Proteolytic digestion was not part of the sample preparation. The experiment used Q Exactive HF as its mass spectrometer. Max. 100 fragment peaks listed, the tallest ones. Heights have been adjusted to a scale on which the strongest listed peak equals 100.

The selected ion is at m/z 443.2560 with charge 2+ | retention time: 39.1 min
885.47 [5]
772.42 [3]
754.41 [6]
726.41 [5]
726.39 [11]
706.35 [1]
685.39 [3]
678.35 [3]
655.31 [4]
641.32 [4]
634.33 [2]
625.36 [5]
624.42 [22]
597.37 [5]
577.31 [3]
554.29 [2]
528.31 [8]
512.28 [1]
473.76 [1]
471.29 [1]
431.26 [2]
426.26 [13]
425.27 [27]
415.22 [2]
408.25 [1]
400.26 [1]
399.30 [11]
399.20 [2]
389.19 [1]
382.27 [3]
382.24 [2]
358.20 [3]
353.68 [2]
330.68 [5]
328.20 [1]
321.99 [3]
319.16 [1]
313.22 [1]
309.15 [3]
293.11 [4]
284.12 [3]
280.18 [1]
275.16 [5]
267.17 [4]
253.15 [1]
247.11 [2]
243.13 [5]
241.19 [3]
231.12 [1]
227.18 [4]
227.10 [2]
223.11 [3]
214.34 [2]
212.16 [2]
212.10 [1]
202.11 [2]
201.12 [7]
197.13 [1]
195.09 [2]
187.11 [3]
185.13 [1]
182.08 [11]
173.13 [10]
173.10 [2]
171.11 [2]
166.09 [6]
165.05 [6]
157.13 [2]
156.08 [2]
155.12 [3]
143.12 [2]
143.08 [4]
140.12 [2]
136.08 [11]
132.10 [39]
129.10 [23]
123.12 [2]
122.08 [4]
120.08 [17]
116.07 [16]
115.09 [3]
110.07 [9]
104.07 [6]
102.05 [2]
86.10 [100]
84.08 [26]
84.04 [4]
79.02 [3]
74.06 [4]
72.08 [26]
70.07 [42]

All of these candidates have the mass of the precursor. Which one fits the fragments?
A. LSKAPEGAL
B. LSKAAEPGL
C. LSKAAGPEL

C, i.e. LSKAAGPEL. How many b and y ions does each candidate match? 6 for A, 8 for B and 11 for C.

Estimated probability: 0.99
Assignments: 70.07 -> imm. P, 84.04 -> imm. E-H2O, 84.08 -> imm. K-NH3, 86.10 -> imm. L/I, 102.05 -> imm. E, 132.10 -> y1, 173.13 -> a2, 201.12 -> b2, 243.13 -> y2-H2O, 284.12 -> int GPE, 328.20 -> int KAAG, 358.20 -> y3, 382.24 -> b4-H2O, 400.26 -> b4, 415.22 -> y4, 471.29 -> b5, 528.31 -> b6, 597.37 -> a7, 625.36 -> b7, 685.39 -> y7, 726.41 -> a8, 754.41 -> b8, 772.42 -> y8